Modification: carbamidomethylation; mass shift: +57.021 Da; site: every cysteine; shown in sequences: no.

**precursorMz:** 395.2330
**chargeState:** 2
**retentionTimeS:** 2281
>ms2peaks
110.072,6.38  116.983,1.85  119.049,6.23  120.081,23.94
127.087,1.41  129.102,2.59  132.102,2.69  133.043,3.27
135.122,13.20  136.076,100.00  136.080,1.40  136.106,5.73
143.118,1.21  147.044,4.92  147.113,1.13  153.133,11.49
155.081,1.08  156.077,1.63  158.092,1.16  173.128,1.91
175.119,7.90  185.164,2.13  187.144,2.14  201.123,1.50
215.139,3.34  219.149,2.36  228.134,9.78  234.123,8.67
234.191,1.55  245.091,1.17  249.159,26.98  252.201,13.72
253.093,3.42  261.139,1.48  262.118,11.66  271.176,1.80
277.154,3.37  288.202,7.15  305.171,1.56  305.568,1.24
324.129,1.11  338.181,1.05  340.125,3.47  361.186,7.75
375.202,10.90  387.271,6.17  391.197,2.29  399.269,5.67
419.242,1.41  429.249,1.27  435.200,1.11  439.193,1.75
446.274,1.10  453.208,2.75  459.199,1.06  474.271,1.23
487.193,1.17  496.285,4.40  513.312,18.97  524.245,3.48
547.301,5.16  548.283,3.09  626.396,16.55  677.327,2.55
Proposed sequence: TVHEGLK(+6) (doubtful, 35%); else something unlisted (leaning, 65%)
Measured neutral mass: 788.451 Da
Identified fragments:
110.072  immonium H
135.122  y(1)-H2O
136.106  y(1)-NH3
153.133  y(1)
173.128  a(2)
201.123  b(2)
338.181  b(3)
524.245  b(5)

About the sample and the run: Species: Mus musculus. Experimental condition: treatment: pulsed SILAC heavy lysine diet. Enzymatic digestion was performed using trypsin. The technique used to fragment the peptides was HCD.